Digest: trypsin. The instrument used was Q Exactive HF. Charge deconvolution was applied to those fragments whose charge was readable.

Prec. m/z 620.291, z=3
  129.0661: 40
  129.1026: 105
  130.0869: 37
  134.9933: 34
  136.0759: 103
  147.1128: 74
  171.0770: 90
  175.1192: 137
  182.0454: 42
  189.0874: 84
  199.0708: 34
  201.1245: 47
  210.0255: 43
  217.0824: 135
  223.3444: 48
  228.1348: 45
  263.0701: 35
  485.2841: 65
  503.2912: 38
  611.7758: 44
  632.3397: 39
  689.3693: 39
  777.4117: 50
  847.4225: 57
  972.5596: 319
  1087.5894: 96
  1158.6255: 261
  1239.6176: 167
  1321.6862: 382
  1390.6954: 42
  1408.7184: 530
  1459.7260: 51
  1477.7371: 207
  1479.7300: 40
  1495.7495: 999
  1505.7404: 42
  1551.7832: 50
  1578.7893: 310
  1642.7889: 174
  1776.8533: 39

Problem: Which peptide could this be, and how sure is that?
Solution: TDM[Oxidation]SSYADALREVSAAR [confident, 99%]

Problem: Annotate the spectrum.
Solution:
1495.7495 → y14
1408.7184 → y13
1321.6862 → y12
972.5596 → y9
1578.7893 → y15-CH4SO
1158.6255 → y11
1477.7371 → y14-H2O
1642.7889 → y15
175.1192 → y1
217.0824 → b2
136.0759 → imm. Y
1087.5894 → y10
189.0874 → a2
485.2841 → y5-H2O
632.3397 → y6
503.2912 → y5
263.0701 → internal DM[Oxidation]
199.0708 → b2-H2O

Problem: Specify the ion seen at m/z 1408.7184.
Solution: That peak, m/z 1408.7184, is y13: the last 13 residues (SYADALREVSAAR), charge 1+.

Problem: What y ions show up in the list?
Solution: y1, y5, y6, y9, y10, y11, y12, y13, y14 and y15.

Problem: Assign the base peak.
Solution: Ion: y14. m/z: 1495.7495. Corresponds to the last 14 residues (SSYADALREVSAAR), charge 1+.